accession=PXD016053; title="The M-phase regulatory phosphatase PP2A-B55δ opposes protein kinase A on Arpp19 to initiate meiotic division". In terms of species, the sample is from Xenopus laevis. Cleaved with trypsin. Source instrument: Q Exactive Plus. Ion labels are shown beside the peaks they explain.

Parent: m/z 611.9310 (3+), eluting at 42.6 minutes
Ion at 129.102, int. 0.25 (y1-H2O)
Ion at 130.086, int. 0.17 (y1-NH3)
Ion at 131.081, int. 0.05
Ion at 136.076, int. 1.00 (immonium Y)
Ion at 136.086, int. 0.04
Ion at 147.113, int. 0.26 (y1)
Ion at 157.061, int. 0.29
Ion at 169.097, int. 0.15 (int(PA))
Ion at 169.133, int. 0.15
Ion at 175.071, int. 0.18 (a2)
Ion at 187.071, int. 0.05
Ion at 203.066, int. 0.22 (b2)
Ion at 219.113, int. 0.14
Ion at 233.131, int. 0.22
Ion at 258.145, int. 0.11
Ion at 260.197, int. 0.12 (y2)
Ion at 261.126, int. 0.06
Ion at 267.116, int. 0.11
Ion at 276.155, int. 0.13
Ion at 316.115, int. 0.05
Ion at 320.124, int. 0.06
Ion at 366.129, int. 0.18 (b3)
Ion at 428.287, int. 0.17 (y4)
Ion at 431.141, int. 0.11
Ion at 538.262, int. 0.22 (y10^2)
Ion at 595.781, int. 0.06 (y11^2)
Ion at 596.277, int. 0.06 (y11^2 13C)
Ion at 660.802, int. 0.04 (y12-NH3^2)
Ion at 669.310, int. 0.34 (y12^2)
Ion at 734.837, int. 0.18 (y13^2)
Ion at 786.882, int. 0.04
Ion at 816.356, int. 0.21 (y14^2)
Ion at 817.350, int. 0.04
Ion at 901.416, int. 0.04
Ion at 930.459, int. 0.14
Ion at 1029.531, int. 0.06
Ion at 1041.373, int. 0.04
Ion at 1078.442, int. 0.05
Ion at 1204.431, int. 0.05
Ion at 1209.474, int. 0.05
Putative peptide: SDYMFDCRDDGTPALK
Match confidence: high, 99%
Modified residues: none; Formula: C77H116N20O28S2; Monoisotopic mass: 1832.7709 Da; Error: +0.1 ppm; Backbone bonds with an ion: 8 of 15; Neutral mass: 1832.771 Da; Residues whose order the peaks leave open: S1-D2, C7-T12, P13-A14